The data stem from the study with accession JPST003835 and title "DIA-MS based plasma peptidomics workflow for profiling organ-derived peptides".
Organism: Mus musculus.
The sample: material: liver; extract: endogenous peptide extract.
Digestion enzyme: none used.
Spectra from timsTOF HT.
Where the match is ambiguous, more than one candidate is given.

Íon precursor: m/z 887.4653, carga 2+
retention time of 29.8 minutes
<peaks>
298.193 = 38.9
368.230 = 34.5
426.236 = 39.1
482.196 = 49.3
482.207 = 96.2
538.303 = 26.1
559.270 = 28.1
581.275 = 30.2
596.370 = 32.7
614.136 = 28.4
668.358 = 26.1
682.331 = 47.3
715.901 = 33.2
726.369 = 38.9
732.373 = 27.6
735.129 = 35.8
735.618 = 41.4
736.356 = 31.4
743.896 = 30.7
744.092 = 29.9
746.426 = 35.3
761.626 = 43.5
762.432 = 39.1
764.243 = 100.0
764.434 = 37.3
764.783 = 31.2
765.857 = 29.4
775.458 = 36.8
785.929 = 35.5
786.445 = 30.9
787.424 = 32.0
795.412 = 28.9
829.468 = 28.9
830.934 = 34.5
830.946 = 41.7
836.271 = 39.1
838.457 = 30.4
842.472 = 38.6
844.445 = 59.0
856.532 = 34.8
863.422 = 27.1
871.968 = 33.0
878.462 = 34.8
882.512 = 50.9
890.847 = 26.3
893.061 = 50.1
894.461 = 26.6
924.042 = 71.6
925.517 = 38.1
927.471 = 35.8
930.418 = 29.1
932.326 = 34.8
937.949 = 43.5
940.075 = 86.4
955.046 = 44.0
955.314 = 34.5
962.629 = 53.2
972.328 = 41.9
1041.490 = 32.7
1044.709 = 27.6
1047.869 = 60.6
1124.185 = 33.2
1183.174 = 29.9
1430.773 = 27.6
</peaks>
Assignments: y5 (482.196), y6 +V (581.275), y16 2+ (795.412), y17 2+ +A (830.934), b6 (538.303), b9 +ENL (894.461), b15 2+ (743.896), precursor-H2O 2+ (878.462)
Potential peptides:
#1 (+42.01)-AAPAKGENLSLVVHGPGD | 90%
Modified residues: acetylation on the N-terminus; Chemical formula: C77H124N22O26; Precursor mass error: +5.8 ppm; Backbone bonds with an ion: 7 of 17; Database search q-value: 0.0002